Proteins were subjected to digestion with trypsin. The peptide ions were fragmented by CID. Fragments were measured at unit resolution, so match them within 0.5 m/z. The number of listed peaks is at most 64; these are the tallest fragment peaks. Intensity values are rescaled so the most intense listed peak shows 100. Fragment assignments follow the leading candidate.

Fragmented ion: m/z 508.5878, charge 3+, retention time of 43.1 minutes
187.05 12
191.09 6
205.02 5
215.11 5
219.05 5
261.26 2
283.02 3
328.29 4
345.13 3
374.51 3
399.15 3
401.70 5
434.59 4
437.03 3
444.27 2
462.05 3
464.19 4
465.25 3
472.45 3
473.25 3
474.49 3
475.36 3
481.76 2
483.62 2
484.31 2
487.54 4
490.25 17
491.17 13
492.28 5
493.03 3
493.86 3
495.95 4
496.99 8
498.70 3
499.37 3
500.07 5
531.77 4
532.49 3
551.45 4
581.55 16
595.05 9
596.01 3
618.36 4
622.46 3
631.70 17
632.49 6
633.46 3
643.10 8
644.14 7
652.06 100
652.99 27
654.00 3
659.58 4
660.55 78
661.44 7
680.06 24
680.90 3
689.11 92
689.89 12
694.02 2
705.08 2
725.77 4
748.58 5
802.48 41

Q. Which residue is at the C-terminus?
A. K, lysine.

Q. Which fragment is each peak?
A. 187.05 [b2-H2O], 205.02 [b2], 581.55 [y10++], 631.70 [y11++], 660.55 [y12++], 689.11 [y13++]

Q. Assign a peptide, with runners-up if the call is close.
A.
  FGGTVTNVDDWGKK, 99%

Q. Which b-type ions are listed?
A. b2.